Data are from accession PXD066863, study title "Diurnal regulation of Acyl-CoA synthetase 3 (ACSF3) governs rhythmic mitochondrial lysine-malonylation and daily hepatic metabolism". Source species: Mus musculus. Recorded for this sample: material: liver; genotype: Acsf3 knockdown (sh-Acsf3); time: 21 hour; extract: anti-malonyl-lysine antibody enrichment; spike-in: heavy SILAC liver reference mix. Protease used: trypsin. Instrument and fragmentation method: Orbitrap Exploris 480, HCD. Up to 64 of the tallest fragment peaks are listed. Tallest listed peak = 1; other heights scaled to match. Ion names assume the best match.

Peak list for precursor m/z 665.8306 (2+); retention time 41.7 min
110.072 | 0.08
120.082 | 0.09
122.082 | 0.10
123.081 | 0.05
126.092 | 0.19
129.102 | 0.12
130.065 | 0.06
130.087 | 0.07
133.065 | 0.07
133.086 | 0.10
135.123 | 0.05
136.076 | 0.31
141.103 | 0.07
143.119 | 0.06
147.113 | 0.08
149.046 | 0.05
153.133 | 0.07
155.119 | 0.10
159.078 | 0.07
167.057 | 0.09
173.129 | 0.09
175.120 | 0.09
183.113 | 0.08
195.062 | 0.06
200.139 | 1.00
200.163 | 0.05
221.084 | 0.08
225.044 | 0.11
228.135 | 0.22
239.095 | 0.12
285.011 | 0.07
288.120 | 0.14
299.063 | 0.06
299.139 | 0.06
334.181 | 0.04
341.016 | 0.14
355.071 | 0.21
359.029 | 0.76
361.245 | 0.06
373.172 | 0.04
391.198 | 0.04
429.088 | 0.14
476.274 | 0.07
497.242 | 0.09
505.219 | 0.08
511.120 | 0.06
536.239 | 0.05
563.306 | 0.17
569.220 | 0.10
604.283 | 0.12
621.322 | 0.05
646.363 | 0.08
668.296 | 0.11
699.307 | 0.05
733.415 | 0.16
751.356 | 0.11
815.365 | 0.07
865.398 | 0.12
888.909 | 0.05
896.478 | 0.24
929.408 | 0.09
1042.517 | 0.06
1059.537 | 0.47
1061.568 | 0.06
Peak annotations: y1 at 147.113 | y3 at 361.245 | y4 at 476.274 | y5 at 563.306 | b2 at 228.135 | b3 at 391.198 | y1-H2O at 129.102 | y1-NH3 at 130.087 | a2 at 200.139 | immonium Y at 136.076
Best hit: NIYYK(mal)SDLTK [high]
PTMs: malonylation on K5; Precursor mass error: +1.1 ppm; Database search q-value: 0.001; Protein's organism: Mus musculus; Observed mass: 1329.647 Da; Order taken from the database: N1-I2, Y4-K5, L8-T9